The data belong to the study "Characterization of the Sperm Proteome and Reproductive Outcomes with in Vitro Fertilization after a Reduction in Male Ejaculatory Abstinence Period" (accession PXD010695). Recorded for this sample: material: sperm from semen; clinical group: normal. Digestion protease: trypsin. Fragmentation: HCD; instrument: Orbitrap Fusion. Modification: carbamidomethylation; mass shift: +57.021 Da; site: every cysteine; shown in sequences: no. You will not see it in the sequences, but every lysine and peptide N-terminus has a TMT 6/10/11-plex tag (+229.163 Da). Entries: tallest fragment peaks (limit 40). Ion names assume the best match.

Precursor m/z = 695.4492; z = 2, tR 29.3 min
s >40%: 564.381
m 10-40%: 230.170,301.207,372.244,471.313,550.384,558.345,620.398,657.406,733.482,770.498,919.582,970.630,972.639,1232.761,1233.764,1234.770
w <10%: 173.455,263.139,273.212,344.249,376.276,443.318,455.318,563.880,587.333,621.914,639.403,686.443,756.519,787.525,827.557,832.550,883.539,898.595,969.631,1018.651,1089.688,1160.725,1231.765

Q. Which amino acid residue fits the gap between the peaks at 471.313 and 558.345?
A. They sit 87.032 apart, and that matches serine (S) (residue mass 87.032).

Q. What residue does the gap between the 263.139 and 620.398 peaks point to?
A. Observed 357.259, residue mass 357.258, matched to lysine (K) with a TMT 6/10/11-plex tag.

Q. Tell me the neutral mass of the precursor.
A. Multiplying (m/z − 1.00728) by 2 gives a neutral mass of 1388.884 Da.

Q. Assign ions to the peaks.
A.
- y2 +PF, 263.139
- y3 +K, 620.398
- y4 +L, 733.482
- y5 +V, 832.550
- y6 +S, 919.582
- y7 +V, 1018.651
- y8 +A, 1089.688
- b1 +A, 301.207
- b2 +A, 372.244
- b3 +V, 471.313
- b4 +S, 558.345
- b6 +VL, 770.498
- b7++ +K, 564.381
- b5-H2O, 639.403
- a1, 273.212
- a2, 344.249
- a3, 443.318
- parent-H2O++, 686.443
- int. KP, 455.318
- intact tag, 230.170

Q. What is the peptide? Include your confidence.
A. AAVSVLKPF
ID confidence: high, 99%

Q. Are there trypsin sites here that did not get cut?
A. None present.

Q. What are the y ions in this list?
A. y2, y3, y4, y5, y6, y7 and y8.

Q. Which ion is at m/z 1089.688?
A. Identity of m/z 1089.688: y8 - the last 8 residues (AVSVLKPF), charge 1+.